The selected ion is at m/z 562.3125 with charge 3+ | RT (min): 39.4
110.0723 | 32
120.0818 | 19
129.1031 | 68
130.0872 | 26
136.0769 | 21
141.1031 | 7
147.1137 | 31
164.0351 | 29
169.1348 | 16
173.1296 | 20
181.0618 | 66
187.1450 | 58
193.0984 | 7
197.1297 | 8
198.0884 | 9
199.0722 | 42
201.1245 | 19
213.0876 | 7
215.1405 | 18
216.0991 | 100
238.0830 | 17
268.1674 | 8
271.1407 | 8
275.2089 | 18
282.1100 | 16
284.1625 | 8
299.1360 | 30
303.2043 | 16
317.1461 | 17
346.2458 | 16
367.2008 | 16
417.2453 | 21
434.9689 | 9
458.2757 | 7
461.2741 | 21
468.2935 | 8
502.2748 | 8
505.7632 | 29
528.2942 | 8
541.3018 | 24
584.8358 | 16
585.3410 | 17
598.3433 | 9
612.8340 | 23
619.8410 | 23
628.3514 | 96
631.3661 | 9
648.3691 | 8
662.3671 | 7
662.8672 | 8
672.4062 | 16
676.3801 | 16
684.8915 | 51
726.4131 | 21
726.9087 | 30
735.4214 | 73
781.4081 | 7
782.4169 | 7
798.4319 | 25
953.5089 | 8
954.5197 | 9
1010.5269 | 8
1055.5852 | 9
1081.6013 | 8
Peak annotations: 147.1137 -> y1, 303.2043 -> y3, 417.2453 -> y4, 798.4319 -> y7, 954.5197 -> y8, 1055.5852 -> y9, 528.2942 -> y9(2+), 584.8358 -> y10(2+), 628.3514 -> y11(2+), 684.8915 -> y12(2+), 735.4214 -> y13(2+), 216.0991 -> b2, 317.1461 -> b3, 129.1031 -> y1-18, 130.0872 -> y1-17, 781.4081 -> y7-17, 619.8410 -> y11-17(2+), 676.3801 -> y12-17(2+), 726.4131 -> y13-18(2+), 726.9087 -> y13-17(2+), 198.0884 -> b2-18, 199.0722 -> b2-17, 299.1360 -> b3-18, 173.1296 -> internal IS-28, 187.1450 -> internal TI-28, 197.1297 -> internal TI-18, 201.1245 -> internal IS, 215.1405 -> internal TI, 271.1407 -> internal NGV, 458.2757 -> internal SLTR, 468.2935 -> internal LTRP, 110.0723 -> Imm-H, 120.0818 -> Imm-F, 585.3410 -> y10(2+) iso1, 782.4169 -> y7-17 iso1
Ranking:
* SQTISLTRPFHNGVK	99%
Precursor error: +5.9 ppm; Explained intensity: 68%; From protein: Enhancer of mRNA-decapping protein 3 (EDC3, Q96F86); Protein positions: 32-46; Species: Homo sapiens; Order taken from the database: S1-Q2, P9-H11, G13-V14

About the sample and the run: The sample originates from Homo sapiens. Precursors were fragmented using HCD.